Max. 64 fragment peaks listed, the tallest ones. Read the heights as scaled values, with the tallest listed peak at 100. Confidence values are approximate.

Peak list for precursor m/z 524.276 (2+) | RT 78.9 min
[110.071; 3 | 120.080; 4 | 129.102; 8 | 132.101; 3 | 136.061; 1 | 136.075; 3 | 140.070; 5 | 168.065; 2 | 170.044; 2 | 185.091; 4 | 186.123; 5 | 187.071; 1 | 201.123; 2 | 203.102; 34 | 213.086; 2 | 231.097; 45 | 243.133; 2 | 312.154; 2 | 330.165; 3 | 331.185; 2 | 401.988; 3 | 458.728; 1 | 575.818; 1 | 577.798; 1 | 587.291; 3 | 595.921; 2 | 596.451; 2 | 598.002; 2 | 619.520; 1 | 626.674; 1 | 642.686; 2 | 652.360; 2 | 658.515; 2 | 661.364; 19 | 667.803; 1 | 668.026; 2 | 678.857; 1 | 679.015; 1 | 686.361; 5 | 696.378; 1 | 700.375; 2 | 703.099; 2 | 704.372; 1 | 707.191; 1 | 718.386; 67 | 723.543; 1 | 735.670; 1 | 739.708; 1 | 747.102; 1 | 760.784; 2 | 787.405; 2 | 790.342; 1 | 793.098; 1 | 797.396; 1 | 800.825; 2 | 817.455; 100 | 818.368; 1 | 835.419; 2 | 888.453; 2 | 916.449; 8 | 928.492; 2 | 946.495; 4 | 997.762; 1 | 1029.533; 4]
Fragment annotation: 120.080 immonium F | 132.101 y1+ | 203.102 a2+ | 213.086 b2-H2O+ | 231.097 b2+ | 243.133 y2-H2O+ | 312.154 b3-H2O+ | 330.165 b3+ | 331.185 y5++ | 458.728 b8++ | 661.364 y5+ | 700.375 y6-H2O+ | 718.386 y6+ | 787.405 b7+ | 817.455 y7+ | 888.453 a8+ | 916.449 b8+ | 928.492 y8-H2O+ | 946.495 y8+
Candidate: TEVGPRFEL
Est. probability: 99%
Runners-up: -
Modified residues: none
Molecular formula: C47H74N12O15
Theoretical neutral mass: 1046.5397 Da
Bond coverage: 6 of 8
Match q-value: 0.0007
Protein: U3 small nucleolar ribonucleoprotein protein IMP4 (IMP4, Q96G21)
Residues: 245-253
Species: Homo sapiens
Measured neutral mass: 1046.537 Da
Order not shown by the fragments: P5-F7

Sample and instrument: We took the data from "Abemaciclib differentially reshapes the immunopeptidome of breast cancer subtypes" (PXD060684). Sample: Homo sapiens. Recorded for this sample: strain: CAMA-1; material: cell line; health: breast adenocarcinoma (HR+); treatment: vehicle (DMSO). No enzymatic digestion preceded the measurement of these peptides. The instrument was LTQ FT.